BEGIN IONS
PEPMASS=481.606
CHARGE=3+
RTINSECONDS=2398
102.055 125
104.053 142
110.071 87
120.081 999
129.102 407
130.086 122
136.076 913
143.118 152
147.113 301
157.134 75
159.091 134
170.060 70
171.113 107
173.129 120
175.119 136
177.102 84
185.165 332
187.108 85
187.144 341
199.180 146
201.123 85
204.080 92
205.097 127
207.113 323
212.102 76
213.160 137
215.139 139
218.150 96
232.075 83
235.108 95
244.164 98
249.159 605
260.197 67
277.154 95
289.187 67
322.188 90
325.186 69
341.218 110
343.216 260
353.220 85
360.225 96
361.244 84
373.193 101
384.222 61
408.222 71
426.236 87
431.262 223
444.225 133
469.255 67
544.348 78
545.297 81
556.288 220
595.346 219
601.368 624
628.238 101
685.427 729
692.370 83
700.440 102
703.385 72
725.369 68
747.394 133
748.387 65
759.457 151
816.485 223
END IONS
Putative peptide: VIC(cam)APTTVGIAAAAK [99%]
Mods: carbamidomethylation on C3 | Elemental formula: C63H111N17O19S | Explained intensity: 27% | Backbone bonds with an ion: 11 of 14 | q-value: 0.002
Peak labels: 129.102 (y1-H2O); 130.086 (y1-NH3); 147.113 (y1); 185.165 (a2); 201.123 (y2-NH3); 213.160 (b2); 218.150 (y2); 289.187 (y3); 341.218 (VGIA internal); 360.225 (y4); 373.193 (b3); 431.262 (y5); 444.225 (b4); 544.348 (y6); 601.368 (y7); 700.440 (y8); 725.369 (b7-H2O)

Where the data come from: Digestion was done with trypsin.